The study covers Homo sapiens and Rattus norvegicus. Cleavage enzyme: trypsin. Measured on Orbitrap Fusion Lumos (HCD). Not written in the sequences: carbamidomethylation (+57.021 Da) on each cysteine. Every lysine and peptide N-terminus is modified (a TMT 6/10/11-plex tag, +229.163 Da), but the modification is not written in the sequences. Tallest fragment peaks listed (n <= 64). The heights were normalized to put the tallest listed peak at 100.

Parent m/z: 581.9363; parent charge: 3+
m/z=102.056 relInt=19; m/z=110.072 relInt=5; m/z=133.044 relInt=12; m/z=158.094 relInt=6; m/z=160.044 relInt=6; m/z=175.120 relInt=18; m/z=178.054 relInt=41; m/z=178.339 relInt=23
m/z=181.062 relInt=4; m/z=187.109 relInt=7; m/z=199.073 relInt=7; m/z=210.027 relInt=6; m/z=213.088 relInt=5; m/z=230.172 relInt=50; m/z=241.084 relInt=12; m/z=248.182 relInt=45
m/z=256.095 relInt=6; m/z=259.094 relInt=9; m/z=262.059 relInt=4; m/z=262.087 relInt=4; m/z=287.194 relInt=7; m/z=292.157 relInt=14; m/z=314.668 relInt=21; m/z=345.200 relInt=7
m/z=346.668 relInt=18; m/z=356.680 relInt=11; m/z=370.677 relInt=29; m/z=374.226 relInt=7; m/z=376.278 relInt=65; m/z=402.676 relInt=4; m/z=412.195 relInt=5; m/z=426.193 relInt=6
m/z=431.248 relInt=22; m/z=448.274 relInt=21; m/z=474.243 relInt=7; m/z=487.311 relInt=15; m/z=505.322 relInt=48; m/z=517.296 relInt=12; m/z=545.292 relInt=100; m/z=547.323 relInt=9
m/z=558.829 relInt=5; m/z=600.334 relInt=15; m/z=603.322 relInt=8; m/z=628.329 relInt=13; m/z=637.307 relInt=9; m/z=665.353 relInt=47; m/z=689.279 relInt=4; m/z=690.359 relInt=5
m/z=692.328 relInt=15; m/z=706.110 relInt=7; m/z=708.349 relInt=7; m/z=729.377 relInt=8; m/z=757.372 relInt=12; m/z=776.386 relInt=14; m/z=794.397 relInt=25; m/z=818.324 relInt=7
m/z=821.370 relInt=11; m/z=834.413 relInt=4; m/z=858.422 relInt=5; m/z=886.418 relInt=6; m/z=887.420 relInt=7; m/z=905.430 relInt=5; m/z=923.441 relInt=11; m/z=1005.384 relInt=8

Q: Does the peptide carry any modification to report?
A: Yes. Reportable: oxidation on M5.

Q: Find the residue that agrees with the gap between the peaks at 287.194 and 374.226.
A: Measured gap 87.032 versus residue mass 87.032: a match to serine (S).

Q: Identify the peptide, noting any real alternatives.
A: GSGNM(+15.99)EEECEK
Probability correct: 0.99
Also possible: none in contention

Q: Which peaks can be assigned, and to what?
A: 102.056 imm E; 133.044 imm C(cam); 230.172 cleaved tag; 241.084 int(EE-H2O); 259.094 int(EE); 262.087 int(NM(+15.99)); 287.194 b1; 374.226 b2; 376.278 y1; 431.248 b3; 487.311 y2-H2O; 505.322 y2; 517.296 a4; 545.292 b4; 628.329 b5-CH4SO; 665.353 y3; 692.328 b5; 757.372 b6-CH4SO; 776.386 y4-H2O; 794.397 y4; 821.370 b6; 886.418 b7-CH4SO; 905.430 y5-H2O; 923.441 y5

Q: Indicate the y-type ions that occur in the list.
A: y1, y2, y3, y4 and y5.